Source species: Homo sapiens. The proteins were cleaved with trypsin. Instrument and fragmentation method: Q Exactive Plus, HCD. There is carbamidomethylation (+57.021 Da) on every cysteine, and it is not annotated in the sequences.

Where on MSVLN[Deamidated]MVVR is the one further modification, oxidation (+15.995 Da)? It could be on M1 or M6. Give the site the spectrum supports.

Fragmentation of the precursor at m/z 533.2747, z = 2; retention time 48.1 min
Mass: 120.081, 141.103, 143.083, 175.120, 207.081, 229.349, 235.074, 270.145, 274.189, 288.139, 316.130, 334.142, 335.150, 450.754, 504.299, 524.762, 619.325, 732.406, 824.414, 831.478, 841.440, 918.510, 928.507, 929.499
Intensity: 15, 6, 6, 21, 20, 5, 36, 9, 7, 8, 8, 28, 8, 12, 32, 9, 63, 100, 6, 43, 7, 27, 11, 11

With the modification at M1, the peptide reads M[Oxidation]SVLN[Deamidated]MVVR. Take y5 at 619.325, y6 at 732.406 and y7 at 831.478: this evidence fits M1 and not M6.

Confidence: 0.99
Explained peaks:
y1 175.120
y2 274.189
y4 504.299
y5 619.325
y6 732.406
y7 831.478
y8 918.510
b2 235.074
b3 334.142
y8-H2O++ 450.754
b3-CH4SO 270.145
b3-H2O 316.130
a2 207.081
precursor-NH3++ 524.762